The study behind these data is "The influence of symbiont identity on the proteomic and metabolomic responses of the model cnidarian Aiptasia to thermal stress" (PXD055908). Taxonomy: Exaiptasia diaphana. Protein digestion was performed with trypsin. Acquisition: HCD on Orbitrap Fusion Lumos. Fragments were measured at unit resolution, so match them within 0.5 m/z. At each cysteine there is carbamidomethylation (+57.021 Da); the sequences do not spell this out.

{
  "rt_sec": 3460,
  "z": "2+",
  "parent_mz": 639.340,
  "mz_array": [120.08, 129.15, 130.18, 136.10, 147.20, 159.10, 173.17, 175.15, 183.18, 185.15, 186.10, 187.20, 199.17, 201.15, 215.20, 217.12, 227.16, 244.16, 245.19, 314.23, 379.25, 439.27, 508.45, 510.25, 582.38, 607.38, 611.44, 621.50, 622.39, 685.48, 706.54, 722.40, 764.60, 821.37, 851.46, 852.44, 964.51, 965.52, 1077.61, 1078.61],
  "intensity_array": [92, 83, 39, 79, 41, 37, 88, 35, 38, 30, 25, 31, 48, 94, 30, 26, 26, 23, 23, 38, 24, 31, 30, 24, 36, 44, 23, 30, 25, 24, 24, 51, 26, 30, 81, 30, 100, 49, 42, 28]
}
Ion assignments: immonium F (120.08), a2 (173.17), y1 (175.15), b2-H2O (183.18), b2 (201.15), y2-NH3 (215.20), b3 (314.23), y3 (379.25), y4 (508.45), y5 (607.38), y6 (722.40), y7 (851.46), y7 M+1 (852.44), y8 (964.51), y8 M+1 (965.52), y9 (1077.61), y9 M+1 (1078.61)
Candidate sequences:
#1 SIILEDVEFGR (0.99)
Modifications: none
Molecular formula: C57H92N14O19
Monoisotopic mass: 1276.6663 Da
Explained intensity: 53%
From protein: Cilia- and flagella-associated protein 45 (A0A913YNY0)
Position in protein: 41-51
Protein's organism: Exaiptasia diaphana
Precursor neutral mass: 1276.665 Da
Order not shown by the fragments: S1-I2, F9-G10